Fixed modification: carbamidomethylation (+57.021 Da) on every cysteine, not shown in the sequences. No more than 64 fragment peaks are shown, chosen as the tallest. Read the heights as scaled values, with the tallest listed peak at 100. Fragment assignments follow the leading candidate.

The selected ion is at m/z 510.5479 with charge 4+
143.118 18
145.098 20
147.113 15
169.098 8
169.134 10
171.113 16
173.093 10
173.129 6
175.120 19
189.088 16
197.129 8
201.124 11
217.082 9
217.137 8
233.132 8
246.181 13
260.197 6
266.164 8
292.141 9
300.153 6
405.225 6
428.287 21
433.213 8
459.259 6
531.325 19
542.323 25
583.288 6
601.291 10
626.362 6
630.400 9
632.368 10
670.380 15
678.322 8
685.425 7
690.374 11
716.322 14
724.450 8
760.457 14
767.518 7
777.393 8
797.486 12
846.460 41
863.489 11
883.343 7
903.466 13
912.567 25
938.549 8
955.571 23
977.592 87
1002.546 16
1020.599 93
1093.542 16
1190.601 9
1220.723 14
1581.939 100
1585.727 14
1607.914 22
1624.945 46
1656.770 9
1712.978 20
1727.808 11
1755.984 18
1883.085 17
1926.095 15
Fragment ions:
  143.118 a2
  171.113 b2
  175.120 y1
  266.164 y5^2
  292.141 int(PGH)
  405.225 int(PGHI)
  531.325 y5
  542.323 y15^3
  630.400 y6
  670.380 int(PGHIHK)
  938.549 y9-17
  955.571 y9
  1220.723 y11
  1607.914 y15-17
  1624.945 y15
  1755.984 y16
  1926.095 y18
Top candidate: IGIMPGHIHKPGK(+43.01)VGIVSR
Conf.: moderate
Next best: IGIMPGHIHK(+43.01)PGKVGIVSR [very low]
Positional isomers that this scan does not fully resolve.
Neutral mass: 2038.162 Da

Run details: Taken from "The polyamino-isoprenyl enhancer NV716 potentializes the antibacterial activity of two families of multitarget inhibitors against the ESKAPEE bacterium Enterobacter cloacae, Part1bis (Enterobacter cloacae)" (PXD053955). The sample analysed here came from Enterobacter cloacae. Sample details: strain: ATCC 23355; material: cell lysate; extract: streptavidin enrichment of click-labelled proteins. Protease for the digest: trypsin. Analysis was carried out on Q Exactive Plus. Note that fragments of known charge are reported as if singly charged.